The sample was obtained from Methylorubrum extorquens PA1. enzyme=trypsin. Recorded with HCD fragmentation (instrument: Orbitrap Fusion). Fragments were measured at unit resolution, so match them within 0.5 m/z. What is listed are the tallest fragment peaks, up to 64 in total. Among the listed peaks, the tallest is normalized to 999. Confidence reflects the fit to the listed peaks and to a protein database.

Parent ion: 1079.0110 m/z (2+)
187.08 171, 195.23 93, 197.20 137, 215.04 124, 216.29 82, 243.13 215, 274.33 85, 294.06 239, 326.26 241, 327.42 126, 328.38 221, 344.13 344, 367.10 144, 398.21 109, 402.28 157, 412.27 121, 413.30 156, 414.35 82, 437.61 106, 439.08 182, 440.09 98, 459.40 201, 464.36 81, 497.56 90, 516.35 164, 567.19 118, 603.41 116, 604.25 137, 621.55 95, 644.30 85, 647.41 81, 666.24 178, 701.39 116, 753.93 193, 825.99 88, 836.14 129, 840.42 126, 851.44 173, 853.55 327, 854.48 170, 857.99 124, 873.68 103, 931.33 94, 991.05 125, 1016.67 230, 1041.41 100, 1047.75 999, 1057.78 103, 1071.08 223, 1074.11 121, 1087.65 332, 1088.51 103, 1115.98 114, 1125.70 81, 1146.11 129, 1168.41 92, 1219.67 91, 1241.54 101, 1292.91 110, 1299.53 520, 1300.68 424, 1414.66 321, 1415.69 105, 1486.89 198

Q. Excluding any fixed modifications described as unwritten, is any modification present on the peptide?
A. No, there is none to report.

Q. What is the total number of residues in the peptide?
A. 20 residues in total.

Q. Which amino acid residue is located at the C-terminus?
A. Arginine, written R.

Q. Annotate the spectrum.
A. {"215.04": "a2", "243.13": "b2", "326.26": "b3-H2O", "344.13": "b3", "402.28": "y3", "459.40": "y4", "516.35": "y5", "603.41": "y6", "644.30": "a6", "840.42": "b8-H2O", "853.55": "y8", "854.48": "y8 iso1", "1016.67": "y9", "1087.65": "y10", "1088.51": "y10 iso1", "1299.53": "y12", "1300.68": "y12 iso1", "1414.66": "y13", "1415.69": "y13 iso1"}

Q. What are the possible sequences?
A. LETLSQADPDAYSYSGGLNR - near certain

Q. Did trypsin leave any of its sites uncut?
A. None were missed.

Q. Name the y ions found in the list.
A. y3, y4, y5, y6, y8, y9, y10, y12 and y13.

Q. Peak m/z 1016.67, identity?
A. The m/z 1016.67 peak is y9, meaning the last 9 residues (YSYSGGLNR), charge 1+.

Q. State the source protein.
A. PrkA family serine protein kinase (BK022_07615, A0A1S1P685), residues 240 to 259.